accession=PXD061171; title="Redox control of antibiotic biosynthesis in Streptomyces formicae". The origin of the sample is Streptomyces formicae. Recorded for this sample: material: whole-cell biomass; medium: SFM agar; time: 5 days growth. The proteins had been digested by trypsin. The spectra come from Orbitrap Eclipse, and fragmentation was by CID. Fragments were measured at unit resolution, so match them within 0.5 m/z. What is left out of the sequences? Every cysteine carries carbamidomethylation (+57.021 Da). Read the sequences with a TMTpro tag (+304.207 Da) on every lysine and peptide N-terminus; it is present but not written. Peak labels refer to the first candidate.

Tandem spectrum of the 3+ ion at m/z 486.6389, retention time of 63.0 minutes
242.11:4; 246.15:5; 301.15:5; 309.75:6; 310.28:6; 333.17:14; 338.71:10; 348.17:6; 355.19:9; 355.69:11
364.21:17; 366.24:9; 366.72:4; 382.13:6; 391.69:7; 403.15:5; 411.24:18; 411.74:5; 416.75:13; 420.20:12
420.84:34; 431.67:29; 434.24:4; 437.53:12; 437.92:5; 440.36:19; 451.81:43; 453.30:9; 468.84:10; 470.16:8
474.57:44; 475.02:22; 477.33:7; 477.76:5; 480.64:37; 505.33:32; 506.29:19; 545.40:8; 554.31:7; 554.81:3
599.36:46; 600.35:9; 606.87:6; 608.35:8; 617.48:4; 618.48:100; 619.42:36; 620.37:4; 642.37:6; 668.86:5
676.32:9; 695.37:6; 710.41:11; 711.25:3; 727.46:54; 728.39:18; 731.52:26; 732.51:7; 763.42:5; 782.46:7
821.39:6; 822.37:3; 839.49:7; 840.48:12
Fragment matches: 364.21 -> y(6)^2 | 840.48 -> y(7) | 420.84 -> y(7)^2 | 505.33 -> b(2) | 618.48 -> b(3) | 416.75 -> b(5)^2 | 619.42 -> b(3) M+1
Peptide call: TVLNVELPLR (likely)
Measured neutral mass: 1456.895 Da